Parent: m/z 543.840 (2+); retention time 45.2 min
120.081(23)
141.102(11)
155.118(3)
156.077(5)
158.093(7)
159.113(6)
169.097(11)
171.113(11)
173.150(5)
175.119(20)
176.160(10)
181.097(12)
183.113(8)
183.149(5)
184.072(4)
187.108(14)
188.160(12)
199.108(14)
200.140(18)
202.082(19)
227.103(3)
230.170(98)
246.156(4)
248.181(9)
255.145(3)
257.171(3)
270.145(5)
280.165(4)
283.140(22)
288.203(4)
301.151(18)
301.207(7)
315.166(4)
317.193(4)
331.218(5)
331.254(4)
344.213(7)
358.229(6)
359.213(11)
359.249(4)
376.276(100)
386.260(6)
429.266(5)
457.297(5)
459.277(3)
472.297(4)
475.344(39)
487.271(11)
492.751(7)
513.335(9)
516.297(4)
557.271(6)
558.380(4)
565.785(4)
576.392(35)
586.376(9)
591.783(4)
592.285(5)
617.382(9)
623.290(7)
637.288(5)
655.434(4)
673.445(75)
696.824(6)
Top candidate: VSNLPTVK[TMT6plex] [very strong]
Modified residues: a TMT 6/10/11-plex tag on K8
Chemical formula: C46[13C]4H88N11[15N]O14
Calculated mass: 1085.6647 Da
Share of listed intensity explained: 61%
Cleavages seen: 6 of 7
Measured neutral mass: 1085.665 Da
Peak labels: 376.276 -> y1, 475.344 -> y2, 576.392 -> y3, 673.445 -> y4, 187.108 -> b2, 301.151 -> b3, 359.249 -> y1-17, 558.380 -> y3-18, 655.434 -> y4-18, 169.097 -> b2-18, 283.140 -> b3-18, 159.113 -> a2, 171.113 -> int PT-28, 181.097 -> int PT-18, 184.072 -> int SN-18, 199.108 -> int PT, 202.082 -> int SN, 315.166 -> int SNL, 230.170 -> cleaved tag

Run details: The origin of the sample is Mus musculus. Sample details: material: liver. The peptides come from proteins digested with trypsin. Measured on Q Exactive HF.